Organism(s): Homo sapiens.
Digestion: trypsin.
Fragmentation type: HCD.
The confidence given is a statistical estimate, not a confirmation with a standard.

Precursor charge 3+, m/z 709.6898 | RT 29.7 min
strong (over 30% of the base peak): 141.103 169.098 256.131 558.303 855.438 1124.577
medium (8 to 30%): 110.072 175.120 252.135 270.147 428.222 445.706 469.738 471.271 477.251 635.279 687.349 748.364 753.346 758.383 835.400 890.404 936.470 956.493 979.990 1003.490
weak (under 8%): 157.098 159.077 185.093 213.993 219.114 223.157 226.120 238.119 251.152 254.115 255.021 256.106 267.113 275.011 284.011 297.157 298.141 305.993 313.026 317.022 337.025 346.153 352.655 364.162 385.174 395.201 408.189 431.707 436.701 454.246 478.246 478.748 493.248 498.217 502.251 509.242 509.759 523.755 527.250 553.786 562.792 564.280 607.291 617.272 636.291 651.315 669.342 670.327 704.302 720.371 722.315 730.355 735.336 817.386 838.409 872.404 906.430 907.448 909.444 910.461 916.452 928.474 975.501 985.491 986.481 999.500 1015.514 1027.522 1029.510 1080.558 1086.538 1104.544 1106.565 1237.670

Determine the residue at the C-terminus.
It is arginine (R).

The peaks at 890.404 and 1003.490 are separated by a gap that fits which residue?
They sit 113.086 apart, and that matches leucine or isoleucine (L/I) (residue mass 113.084).

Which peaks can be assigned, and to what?
175.120 [y1 +R], 471.271 [y4 +PAQ], 558.303 [y5 +S], 687.349 [y6 +E], 758.383 [y7 +A], 855.438 [y8 +P], 428.222 [y8^2+], 956.493 [y9 +T], 478.748 [y9^2+], 1027.522 [y10 +A], 1124.577 [y11 +P], 562.792 [y11^2+], 1237.670 [y12 +L], 936.470 [y18^2+], 979.990 [y19^2+ +S], 1015.514 [y20^2+ +A], 169.098 [b2 +PA], 256.131 [b3 +S], 527.250 [b6 +PSS], 753.346 [b8 +PE], 890.404 [b9 +H], 445.706 [b9^2+], 1003.490 [b10 +L], 502.251 [b10^2+], 454.246 [y4-17], 669.342 [y6-18], 838.409 [y8-17], 469.738 [y9-18^2+], 1106.565 [y11-18], 553.786 [y11-18^2+], 238.119 [b3-18], 509.242 [b6-18], 735.336 [b8-18], 872.404 [b9-18], 436.701 [b9-18^2+], 493.248 [b10-18^2+], 141.103 [a2], 975.501 [a10], 157.098 [int SP-28], 159.077 [int AS], 185.093 [int SP], 223.157 [int HL-28], 251.152 [int HL], 252.135 [int PAT-18], 270.147 [int PAT], 297.157 [int PAQ], 298.141 [int PAE], 346.153 [int PEH-18], 364.162 [int PEH], 385.174 [int PAES], 477.251 [int PEHL], 635.279 [int PSSPEH], 110.072 [imm(H)]

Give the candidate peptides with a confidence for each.
PASPSSPEHLPATPAESPAQR (99%)

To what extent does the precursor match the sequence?
From the calculated m/z, 709.6870, an error of +3.9 ppm follows.

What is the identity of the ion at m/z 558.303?
That peak, m/z 558.303, is y5: the last 5 residues (SPAQR), charge 1+.

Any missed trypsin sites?
None present.